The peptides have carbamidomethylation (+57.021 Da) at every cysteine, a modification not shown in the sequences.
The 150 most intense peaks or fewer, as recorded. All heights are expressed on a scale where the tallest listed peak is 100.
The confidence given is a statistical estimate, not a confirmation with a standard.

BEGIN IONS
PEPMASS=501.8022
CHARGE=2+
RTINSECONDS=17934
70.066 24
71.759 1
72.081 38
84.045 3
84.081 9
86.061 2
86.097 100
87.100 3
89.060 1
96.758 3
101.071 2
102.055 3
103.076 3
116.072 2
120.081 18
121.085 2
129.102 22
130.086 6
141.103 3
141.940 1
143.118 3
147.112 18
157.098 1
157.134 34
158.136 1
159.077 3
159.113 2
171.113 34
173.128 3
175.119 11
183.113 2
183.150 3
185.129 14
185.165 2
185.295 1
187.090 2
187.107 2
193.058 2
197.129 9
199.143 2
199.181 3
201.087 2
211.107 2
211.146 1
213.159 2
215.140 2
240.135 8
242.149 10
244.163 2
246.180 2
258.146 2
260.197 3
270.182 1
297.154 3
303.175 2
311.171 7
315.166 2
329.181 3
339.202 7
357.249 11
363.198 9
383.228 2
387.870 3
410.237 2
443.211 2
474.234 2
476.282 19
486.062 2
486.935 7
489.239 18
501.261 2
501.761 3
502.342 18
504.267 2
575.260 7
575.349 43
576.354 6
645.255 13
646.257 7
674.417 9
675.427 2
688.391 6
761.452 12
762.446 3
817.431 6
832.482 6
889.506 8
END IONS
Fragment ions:
175.119: y1
363.198: y3
476.282: y4
575.349: y5
674.417: y6
761.452: y7
832.482: y8
889.506: y9
171.113: b2
242.149: b3
329.181: b4
311.171: b4-18
410.237: b5-18
143.118: a2
159.077: AS internal
159.113: SV-28 internal
185.165: VI-28 internal
187.107: SV internal
197.129: IT-18 internal
199.143: VV internal
213.159: VI internal
215.140: IT internal
240.135: ASV-18 internal
258.146: ASV internal
315.166: GASV internal
72.081: V immonium
86.097: L/I immonium
87.100: L/I immonium iso1
576.354: y5 iso1
675.427: y6 iso1
Candidates:
1. LGASVVITSR	99%
Molecular formula: C43H79N13O14
Monoisotopic mass: 1001.5869 Da
Precursor mass error: +2.9 ppm
Explained intensity: 52%
Bonds covered: 8 of 9
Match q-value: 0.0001
Observed mass: 1001.590 Da
Residues whose order the peaks leave open: T8-S9

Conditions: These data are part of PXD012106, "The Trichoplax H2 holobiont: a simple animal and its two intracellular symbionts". The biological source of the sample is Trichoplax sp. H2. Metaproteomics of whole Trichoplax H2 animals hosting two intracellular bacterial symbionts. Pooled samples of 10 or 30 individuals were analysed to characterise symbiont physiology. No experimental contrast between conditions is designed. The sample: material: whole animals. Enzymatic digestion was performed using trypsin. Fragmentation by HCD; spectra measured on Q Exactive.